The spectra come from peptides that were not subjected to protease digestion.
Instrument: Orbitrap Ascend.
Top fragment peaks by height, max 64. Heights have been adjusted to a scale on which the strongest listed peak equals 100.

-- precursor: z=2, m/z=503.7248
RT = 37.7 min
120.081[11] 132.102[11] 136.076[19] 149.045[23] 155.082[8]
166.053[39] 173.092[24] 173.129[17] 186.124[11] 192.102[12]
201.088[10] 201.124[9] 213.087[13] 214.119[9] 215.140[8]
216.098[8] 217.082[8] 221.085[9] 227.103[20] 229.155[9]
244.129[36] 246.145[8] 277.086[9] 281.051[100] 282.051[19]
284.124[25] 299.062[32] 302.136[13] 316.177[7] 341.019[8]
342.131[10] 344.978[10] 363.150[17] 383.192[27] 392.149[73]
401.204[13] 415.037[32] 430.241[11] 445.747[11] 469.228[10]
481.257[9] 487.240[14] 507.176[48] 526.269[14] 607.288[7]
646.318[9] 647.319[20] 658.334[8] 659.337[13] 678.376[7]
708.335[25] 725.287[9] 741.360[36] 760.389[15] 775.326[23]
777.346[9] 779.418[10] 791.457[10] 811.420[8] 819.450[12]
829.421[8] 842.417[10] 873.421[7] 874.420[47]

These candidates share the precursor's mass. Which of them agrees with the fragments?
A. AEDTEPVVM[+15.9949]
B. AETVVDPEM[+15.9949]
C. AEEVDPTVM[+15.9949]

The peptide is AETVVDPEM[+15.9949] (B). b and y ions with a match: 2 for A, 6 for B and 2 for C.

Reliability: 99%
Marked peaks: y3 = 392.149 | y4 = 507.176 | y1 = 166.053 | b4-H2O = 383.192 | b3-H2O = 284.124 | a2 = 173.092 | b4 = 401.204 | b3 = 302.136 | b2 = 201.088 | int(DPE) = 342.131 | y2-H2O = 277.086